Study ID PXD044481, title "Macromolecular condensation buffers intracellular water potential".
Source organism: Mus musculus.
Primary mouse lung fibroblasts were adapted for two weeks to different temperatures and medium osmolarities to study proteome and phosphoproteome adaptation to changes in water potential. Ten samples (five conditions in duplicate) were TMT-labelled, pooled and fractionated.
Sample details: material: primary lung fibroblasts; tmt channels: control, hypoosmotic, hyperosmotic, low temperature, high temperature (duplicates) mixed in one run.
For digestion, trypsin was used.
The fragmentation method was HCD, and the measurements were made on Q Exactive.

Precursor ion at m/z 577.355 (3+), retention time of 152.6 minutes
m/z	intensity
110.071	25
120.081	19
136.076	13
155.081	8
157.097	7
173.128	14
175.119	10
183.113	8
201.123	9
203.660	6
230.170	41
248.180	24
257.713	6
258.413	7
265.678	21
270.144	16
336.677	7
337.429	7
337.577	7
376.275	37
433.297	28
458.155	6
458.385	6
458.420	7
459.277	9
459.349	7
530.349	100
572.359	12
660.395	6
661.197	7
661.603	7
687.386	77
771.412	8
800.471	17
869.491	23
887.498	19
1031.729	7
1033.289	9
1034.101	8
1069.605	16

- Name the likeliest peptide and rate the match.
  (+229.16)-AGTLDLSLSLPGK(+229.16)
ID confidence: firm, 99%
Lower-ranked matches: n/a

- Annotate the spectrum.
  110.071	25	?
120.081	19	?
136.076	13	?
155.081	8	internal PG
157.097	7	?
173.128	14	internal LS-CO
175.119	10	?
183.113	8	internal LS-H2O
201.123	9	internal LS
203.660	6	?
230.170	41	tag ion
248.180	24	?
257.713	6	?
258.413	7	?
265.678	21	y3++
270.144	16	?
336.677	7	?
337.429	7	?
337.577	7	?
376.275	37	y1
433.297	28	y2
458.155	6	?
458.385	6	?
458.420	7	?
459.277	9	b3
459.349	7	?
530.349	100	y3
572.359	12	b4
660.395	6	?
661.197	7	?
661.603	7	?
687.386	77	b5
771.412	8	?
800.471	17	b6
869.491	23	b7-H2O
887.498	19	b7
1031.729	7	?
1033.289	9	?
1034.101	8	?
1069.605	16	b9-H2O